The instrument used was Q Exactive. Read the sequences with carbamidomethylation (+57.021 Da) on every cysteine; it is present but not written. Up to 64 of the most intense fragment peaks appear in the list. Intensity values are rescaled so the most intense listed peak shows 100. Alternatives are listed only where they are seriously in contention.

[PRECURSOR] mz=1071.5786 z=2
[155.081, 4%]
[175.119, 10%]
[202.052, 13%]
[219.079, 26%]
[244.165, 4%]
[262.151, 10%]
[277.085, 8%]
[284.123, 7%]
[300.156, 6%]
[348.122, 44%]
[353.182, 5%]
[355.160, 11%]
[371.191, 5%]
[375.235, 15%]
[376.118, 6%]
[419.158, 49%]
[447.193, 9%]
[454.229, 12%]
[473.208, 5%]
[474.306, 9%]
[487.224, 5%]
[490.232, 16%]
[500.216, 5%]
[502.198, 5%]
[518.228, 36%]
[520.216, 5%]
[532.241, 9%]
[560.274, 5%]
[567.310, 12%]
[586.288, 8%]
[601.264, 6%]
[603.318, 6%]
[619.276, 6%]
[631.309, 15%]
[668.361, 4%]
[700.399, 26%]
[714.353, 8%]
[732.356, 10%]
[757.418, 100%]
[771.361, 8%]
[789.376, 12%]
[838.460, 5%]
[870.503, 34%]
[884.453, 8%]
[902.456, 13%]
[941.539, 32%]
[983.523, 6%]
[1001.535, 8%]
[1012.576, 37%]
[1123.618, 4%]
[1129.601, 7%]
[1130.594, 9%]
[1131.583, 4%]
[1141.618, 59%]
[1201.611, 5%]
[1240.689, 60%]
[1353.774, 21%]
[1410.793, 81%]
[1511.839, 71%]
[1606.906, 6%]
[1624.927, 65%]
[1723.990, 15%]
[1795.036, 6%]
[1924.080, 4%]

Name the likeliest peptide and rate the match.
AM[+15.9949]EAVLTGLVEAALGPEVLSR, probability 99%

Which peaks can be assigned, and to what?
y7 = 757.418 | y14 = 1410.793 | y15 = 1511.839 | y16 = 1624.927 | y12 = 1240.689 | y11 = 1141.618 | b4 = 419.158 | b3 = 348.122 | y10 = 1012.576 | b5 = 518.228 | y8 = 870.503 | y9 = 941.539 | y6 = 700.399 | b2 = 219.079 | y13 = 1353.774 | a5 = 490.232 | y17 = 1723.990 | b6 = 631.309 | y3 = 375.235 | b9 = 902.456 | b5-CH4SO = 454.229 | b6-CH4SO = 567.310 | b8 = 789.376 | b4-CH4SO = 355.160 | y2 = 262.151 | b7 = 732.356 | y1 = 175.119 | int. M[+15.9949]EAV = 447.193 | y4 = 474.306 | int. M[+15.9949]E = 277.085 | b8-H2O = 771.361 | b10 = 1001.535 | b7-H2O = 714.353 | b9-H2O = 884.453 | b3-CH4SO = 284.123 | y18 = 1795.036 | b10-H2O = 983.523 | y16-H2O = 1606.906 | a6 = 603.318 | int. EAV = 300.156 | b9-CH4SO = 838.460 | b12 = 1201.611 | b5-H2O = 500.216 | int. VEAA = 371.191 | b7-CH4SO = 668.361 | b2-CH4SO = 155.081 | y11-H2O = 1123.618 | y19 = 1924.080

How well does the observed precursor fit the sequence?
Theory gives m/z 1071.5774; the error is then +1.1 ppm.

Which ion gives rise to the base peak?
Peak at m/z 757.418, assigned y7: the last 7 residues (GPEVLSR), charge 1+.

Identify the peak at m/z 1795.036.
m/z 1795.036 is y18: the last 18 residues (AVLTGLVEAALGPEVLSR), charge 1+.